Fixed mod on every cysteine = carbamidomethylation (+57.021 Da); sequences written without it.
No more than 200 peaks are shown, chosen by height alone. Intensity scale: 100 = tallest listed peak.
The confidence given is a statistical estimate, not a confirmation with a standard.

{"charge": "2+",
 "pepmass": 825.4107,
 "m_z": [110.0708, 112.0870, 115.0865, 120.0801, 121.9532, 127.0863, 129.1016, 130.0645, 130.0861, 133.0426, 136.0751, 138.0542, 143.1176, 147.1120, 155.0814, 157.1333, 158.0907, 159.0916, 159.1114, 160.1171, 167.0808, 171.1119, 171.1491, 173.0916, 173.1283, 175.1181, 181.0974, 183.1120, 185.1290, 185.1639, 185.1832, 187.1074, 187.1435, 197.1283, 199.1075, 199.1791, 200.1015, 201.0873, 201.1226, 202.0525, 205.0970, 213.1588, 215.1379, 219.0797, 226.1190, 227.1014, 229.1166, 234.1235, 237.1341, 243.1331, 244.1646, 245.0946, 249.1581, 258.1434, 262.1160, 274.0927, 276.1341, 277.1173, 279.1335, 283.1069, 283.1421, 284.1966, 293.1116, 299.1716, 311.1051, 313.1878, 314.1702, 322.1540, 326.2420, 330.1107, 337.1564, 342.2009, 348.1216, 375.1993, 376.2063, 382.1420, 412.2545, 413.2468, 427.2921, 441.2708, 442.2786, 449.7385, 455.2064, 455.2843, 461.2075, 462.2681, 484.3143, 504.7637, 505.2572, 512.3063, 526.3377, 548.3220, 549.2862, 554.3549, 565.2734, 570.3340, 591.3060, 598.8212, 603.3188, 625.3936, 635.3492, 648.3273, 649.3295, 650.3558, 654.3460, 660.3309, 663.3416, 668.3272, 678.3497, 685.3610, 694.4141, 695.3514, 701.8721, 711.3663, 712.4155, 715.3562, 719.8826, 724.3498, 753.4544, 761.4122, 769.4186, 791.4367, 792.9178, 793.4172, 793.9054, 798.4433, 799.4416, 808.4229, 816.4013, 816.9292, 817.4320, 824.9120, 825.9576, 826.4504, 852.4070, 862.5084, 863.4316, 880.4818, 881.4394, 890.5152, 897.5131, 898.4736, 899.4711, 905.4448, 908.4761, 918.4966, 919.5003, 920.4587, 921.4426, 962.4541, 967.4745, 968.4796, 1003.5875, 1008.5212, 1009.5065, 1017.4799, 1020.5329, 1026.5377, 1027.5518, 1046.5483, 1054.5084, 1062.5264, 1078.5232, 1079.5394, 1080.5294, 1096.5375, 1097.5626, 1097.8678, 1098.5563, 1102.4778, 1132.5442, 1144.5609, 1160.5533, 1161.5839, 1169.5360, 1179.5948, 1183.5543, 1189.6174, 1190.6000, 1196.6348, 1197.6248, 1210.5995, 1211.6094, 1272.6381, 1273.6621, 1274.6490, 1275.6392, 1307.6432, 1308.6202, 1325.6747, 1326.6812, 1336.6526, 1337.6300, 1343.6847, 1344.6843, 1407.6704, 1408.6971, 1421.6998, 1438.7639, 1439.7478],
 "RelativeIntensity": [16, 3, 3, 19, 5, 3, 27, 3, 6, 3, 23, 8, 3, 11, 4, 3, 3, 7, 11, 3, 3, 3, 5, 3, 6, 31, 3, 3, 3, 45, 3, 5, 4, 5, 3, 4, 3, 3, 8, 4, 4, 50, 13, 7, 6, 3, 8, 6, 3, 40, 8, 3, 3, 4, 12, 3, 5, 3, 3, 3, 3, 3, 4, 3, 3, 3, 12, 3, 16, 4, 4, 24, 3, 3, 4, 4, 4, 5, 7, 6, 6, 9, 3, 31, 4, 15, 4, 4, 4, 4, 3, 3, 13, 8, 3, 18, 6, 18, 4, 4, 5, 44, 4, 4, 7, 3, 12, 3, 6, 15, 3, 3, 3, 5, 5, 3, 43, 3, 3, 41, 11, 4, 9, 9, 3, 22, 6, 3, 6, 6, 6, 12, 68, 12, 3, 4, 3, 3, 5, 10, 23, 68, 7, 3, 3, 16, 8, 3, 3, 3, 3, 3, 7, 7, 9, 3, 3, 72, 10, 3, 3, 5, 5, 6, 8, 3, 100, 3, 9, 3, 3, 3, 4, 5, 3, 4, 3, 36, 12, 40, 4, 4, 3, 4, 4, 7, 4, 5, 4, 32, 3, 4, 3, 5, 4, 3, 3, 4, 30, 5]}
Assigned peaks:
112.0870  immonium R-NH3
136.0751  immonium Y
158.0907  y1-NH3
175.1181  y1
215.1379  a2
243.1331  b2
314.1702  b3
330.1107  internal-EAM(+15.99)-H2O
342.2009  internal-EVI
348.1216  internal-EAM(+15.99)
382.1420  internal-AM(+15.99)Y
442.2786  y4
461.2075  b4
570.3340  y5
685.3610  y6
793.4172  parent-CH4SO++
798.4433  y7
799.4416  y7 isotope
816.4013  parent-H2O++
880.4818  y8-NH3
897.5131  y8
1189.6174  y10
1336.6526  y11
1343.6847  y12-CH4SO
1344.6843  y12-CH4SO isotope
Best candidate: LEAM(+15.99)YEVIDQGPIR
Certainty: high
Could also be: none close
Theoretical neutral mass: 1648.8131 Da
Precursor mass error: -3.8 ppm
Intensity explained: 17%
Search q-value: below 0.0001
Species: Homo sapiens
Order not fixed by the main ion series: L1-E2, Y5-E6, G11-I13

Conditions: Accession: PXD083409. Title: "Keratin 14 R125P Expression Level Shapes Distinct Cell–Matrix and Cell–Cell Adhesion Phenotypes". The sample material stems from Homo sapiens. Recorded for this sample: material: integrin adhesion complexes from keratinocytes; time: 72 h culture; extract: DTBP-crosslinked integrin adhesion complex isolation, in-gel trypsin digestion. The protease used was trypsin. Acquisition was done on Q Exactive HF.